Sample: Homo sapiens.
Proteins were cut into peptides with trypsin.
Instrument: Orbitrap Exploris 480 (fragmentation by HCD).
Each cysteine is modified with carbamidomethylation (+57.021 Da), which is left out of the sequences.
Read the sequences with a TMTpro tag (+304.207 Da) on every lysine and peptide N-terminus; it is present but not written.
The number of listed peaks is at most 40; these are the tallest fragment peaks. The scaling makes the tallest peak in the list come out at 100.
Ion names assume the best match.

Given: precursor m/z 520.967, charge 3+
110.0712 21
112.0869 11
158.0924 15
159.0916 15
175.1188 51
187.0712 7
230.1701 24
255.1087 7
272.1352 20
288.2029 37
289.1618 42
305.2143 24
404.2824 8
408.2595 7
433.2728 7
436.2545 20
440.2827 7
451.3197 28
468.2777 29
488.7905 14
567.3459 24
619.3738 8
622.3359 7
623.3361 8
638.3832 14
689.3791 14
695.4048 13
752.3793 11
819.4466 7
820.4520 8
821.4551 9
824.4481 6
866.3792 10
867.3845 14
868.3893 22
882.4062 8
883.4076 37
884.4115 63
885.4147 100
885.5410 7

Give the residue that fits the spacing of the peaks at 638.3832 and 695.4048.
The observed gap, 57.0216, agrees with the residue mass of glycine (G), 57.0215.

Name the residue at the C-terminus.
Lysine, written K.

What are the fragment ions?
451.3197 y1 +K, 468.2777 b1 +Y, 567.3459 b2 +V, 638.3832 b3 +A, 695.4048 b4 +G, 824.4481 b5 +E, 619.3738 y3-NH3, 440.2827 a1, 305.2143 cleaved tag

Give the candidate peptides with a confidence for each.
YVAGETNAK
Assignment confidence: 99%

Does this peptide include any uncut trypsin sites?
No missed sites.

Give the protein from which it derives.
Protein FAM114A2 (FAM114A2, Q9NRY5), residues 132 to 140.

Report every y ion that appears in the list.
y1.

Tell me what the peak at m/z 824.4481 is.
The signal at m/z 824.4481 is annotated b5: the first 5 residues (YVAGE), charge 1+.